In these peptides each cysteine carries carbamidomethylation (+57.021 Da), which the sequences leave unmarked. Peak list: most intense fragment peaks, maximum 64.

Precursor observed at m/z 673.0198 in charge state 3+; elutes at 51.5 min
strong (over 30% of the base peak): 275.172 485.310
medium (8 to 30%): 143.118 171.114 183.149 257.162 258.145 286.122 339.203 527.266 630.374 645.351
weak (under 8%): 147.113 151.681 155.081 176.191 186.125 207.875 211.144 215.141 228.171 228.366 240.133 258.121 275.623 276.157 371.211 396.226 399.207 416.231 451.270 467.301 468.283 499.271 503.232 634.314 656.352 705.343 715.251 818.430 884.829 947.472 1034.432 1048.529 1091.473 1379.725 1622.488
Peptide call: AVEGKLENKTEIATQEEK
Certainty: fairly confident, 90%
Modifications: none
Theoretical neutral mass: 2016.0375 Da
Mass error: +0.0 ppm
Fragment annotation: y1+ at 147.113, y2+ at 276.157, y5+ at 634.314, y6+ at 705.343, y7+ at 818.430, y8+ at 947.472, y9+ at 1048.529, b2+ at 171.114, y2-H2O+ at 258.145, a2+ at 143.118

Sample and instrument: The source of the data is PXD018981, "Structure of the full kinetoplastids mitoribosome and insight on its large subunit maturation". Species in the dataset: Leishmania tarentolae and Trypanosoma cruzi cruzi. The protease used was trypsin. Instrument for these spectra: Q Exactive.